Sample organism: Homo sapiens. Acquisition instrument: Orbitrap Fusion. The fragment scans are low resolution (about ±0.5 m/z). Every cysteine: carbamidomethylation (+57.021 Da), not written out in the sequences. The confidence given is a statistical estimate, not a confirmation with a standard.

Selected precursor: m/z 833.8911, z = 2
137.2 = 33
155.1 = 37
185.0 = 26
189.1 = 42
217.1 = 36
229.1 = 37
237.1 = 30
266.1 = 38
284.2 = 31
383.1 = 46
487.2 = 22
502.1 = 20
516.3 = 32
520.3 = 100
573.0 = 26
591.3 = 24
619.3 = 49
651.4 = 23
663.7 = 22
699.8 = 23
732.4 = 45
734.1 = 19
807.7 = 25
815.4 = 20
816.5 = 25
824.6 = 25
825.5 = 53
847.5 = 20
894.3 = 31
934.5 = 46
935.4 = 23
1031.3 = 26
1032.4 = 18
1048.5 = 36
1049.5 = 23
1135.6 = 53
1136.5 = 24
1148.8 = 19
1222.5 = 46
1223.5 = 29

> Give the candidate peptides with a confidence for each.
{"SENNSSNSDIVHVEK[Label:13C(6)15N(2)]": "99%"}

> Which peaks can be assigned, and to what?
mz,ion
155.1,y1
284.2,y2
383.1,y3
520.3,y4
732.4,y6
847.5,y7
934.5,y8
1048.5,y9
1135.6,y10
1222.5,y11
217.1,b2
266.1,y2-H2O
1031.3,b10-NH3
189.1,a2
591.3,a6
619.3,y5 or b6
935.4,y8 iso1
1032.4,b10-NH3 iso1
1049.5,y9 iso1
1136.5,y10 iso1
1223.5,y11 iso1

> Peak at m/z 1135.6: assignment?
Identity of m/z 1135.6: y10 - the last 10 residues (SNSDIVHVEK), charge 1+.

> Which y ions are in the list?
y1, y2, y3, y4, y6, y7, y8, y9, y10 and y11.

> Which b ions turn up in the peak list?
b2.